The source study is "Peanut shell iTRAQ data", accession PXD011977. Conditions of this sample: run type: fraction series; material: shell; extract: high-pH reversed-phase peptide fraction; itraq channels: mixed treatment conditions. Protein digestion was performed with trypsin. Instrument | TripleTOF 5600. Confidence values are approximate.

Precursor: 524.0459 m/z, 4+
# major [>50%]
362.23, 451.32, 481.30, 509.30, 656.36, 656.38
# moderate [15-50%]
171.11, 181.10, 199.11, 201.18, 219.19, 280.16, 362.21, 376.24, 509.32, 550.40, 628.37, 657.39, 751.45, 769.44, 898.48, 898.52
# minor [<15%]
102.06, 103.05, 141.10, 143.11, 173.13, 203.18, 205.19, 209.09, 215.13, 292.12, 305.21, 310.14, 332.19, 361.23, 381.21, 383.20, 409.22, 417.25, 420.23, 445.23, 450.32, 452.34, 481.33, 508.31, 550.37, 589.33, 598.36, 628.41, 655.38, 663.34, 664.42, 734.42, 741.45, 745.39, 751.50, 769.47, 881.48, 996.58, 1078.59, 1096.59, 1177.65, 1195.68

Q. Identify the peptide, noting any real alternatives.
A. [iTRAQ8plex]-GFFIEPTVFSNVK[iTRAQ8plex]
Certainty: 99%

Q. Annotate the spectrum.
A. {"451.32": "y1", "509.30": "b2", "656.38": "b3", "481.30": "a2", "362.23": "b1", "181.10": "PT-H2O internal", "628.37": "a3", "898.48": "b5", "898.52": "y5", "199.11": "PT internal", "171.11": "PT-CO internal", "550.40": "y2", "751.45": "y4", "657.39": "b3 iso1", "376.24": "y4++", "769.47": "b4", "1078.59": "b7-H2O", "305.21": "whole tag", "741.45": "a4", "881.48": "y5-NH3", "664.42": "y3", "102.06": "Imm-E", "1177.65": "b8-H2O", "1096.59": "b7", "734.42": "y4-NH3", "598.36": "y8++", "1195.68": "b8", "589.33": "y8-H2O++"}

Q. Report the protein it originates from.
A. aldehyde dehydrogenase (NAD(+)) (Ahy_B01g054897, A0A445AUI1), residues 417 to 429.

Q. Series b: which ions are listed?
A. b1, b2, b3, b4, b5, b7 and b8.